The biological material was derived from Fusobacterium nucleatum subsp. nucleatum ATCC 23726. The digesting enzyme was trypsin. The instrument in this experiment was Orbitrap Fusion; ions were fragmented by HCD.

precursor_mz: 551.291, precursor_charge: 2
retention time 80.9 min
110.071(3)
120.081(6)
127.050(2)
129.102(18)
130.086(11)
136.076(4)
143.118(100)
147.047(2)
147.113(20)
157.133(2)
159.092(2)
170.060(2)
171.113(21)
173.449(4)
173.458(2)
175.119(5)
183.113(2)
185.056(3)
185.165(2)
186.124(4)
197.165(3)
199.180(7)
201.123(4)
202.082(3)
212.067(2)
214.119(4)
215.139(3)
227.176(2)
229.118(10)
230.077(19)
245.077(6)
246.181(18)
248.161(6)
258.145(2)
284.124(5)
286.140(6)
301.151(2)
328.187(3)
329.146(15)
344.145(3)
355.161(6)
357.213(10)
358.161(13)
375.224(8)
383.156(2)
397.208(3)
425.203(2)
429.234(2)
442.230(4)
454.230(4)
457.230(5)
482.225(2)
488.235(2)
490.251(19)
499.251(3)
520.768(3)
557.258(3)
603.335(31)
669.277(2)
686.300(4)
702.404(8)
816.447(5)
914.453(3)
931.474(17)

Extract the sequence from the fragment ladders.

Precursor (2+) at m/z 551.291: neutral mass 1100.567 Da.

Here is the y series, read from the C-terminus and starting from water plus a proton (19.018):
y1 147.113: +128.095 = K
y2 246.181: +99.068 = V
y3 375.224: +129.043 = E
y4 490.251: +115.027 = D
y5 603.335: +113.084 = L/I
y6 702.404: +99.069 = V
y7 816.447: +114.043 = N
y8 931.474: +115.027 = D
Between the last y ion and the whole peptide (MH+): 170.10 = a gap (could be A + V, or G + L/I, in either order)

b-ion ladder, read starting at the N-terminus, from a single proton (1.007):
b2 171.113: +170.106 = a gap (could be A + V, or G + L/I, in either order)
b3 286.140: +115.027 = D
b5 499.251: +213.111 = a gap (could be G + R, or N + V, in either order)

Putting the steps together: (170.106 Da)DNVLDEVK. This is not a full sequence. Leu and Ile weigh the same, so both are written L.

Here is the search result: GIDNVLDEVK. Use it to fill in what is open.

- GI: calculated 170.106, observed 170.106
Calculated mass 1100.571 Da; observed 1100.567 Da.

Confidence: firm
Interpreted peaks:
143.12,a2
603.34,y5
171.11,b2
147.11,y1
490.25,y4
230.08,DN internal
129.10,y1-H2O
246.18,y2
931.47,y8
329.15,DNV internal
358.16,LDE internal
130.09,y1-NH3
357.21,y3-H2O
229.12,ID internal
702.40,y6
375.22,y3
245.08,DE internal
286.14,b3
816.45,y7
457.23,VLDE internal
201.12,ID-CO internal
214.12,NV internal
186.12,NV-CO internal
442.23,IDNV internal
344.15,DEV internal
202.08,DN-CO internal
914.45,y8-NH3
328.19,VLD internal
499.25,b5
482.23,b5-NH3
383.16,b4-NH3
258.15,a3